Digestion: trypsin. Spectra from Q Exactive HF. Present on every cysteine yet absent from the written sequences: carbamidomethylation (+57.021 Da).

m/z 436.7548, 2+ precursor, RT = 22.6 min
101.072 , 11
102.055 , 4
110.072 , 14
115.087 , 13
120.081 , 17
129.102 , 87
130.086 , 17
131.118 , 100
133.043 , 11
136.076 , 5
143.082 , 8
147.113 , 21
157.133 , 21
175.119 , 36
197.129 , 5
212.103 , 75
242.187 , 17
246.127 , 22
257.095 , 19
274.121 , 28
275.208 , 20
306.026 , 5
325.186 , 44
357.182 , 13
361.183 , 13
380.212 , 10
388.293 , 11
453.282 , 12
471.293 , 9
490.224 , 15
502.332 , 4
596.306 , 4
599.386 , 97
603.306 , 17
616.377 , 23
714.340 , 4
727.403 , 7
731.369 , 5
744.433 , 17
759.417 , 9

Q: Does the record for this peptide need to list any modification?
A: None.

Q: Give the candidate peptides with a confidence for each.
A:
- LCPNIKK [99%]

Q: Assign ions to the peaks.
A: 599.386 = y_5 | 129.102 = y_1-H2O | 325.186 = int. PNI | 274.121 = b_2 | 246.127 = a_2 | 147.113 = y_1 | 275.208 = y_2 | 130.086 = y_1-NH3 | 453.282 = int. PNIK | 133.043 = imm C(cam) | 388.293 = y_3 | 380.212 = y_6++ | 759.417 = y_6 | 502.332 = y_4
Another precursor seems to contribute: AAQLEGER/2 at m/z 437.23, with 143.082 = b_2 | 175.119 = y_1 | 361.183 = y_3 | 490.224 = y_4 | 603.306 = y_5 | 731.369 = y_6